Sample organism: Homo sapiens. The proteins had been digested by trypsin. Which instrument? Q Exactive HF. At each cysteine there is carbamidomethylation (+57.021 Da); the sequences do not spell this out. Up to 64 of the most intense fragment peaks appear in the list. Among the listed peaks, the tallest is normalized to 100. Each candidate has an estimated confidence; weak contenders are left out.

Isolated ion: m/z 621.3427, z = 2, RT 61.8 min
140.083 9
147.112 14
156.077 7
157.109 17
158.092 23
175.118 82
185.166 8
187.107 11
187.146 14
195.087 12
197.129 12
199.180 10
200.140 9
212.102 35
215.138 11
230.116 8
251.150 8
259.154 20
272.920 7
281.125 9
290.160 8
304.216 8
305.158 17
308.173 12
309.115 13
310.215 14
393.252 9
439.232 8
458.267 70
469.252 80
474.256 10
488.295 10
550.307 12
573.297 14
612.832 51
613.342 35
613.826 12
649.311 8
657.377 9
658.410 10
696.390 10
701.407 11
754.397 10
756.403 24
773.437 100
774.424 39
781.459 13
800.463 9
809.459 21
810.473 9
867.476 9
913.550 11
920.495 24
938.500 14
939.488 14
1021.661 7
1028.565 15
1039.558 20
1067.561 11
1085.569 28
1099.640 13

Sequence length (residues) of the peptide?
Length: 10 residues.

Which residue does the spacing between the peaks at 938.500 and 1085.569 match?
Measured gap 147.069 versus residue mass 147.068: a match to phenylalanine (F).

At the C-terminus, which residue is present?
R, that is, arginine.

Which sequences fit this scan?
RFALLGDFFR (0.99)

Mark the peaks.
y1-H2O: 157.109
y1-NH3: 158.092
y1: 175.118
y2-NH3: 305.158
y3: 469.252
b4: 488.295
precursor-NH3 2+: 612.832
b6: 658.410
y6: 754.397
b7-NH3: 756.403
b7: 773.437
y7: 867.476
b8: 920.495
y8: 938.500
b9: 1067.561
y9: 1085.569

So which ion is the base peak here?
m/z 773.437 corresponds to b7, i.e. the first 7 residues (RFALLGD), charge 1+.

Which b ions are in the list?
b4, b6, b7, b8 and b9.

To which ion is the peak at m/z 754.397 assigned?
m/z 754.397 represents y6, namely the last 6 residues (LGDFFR), charge 1+.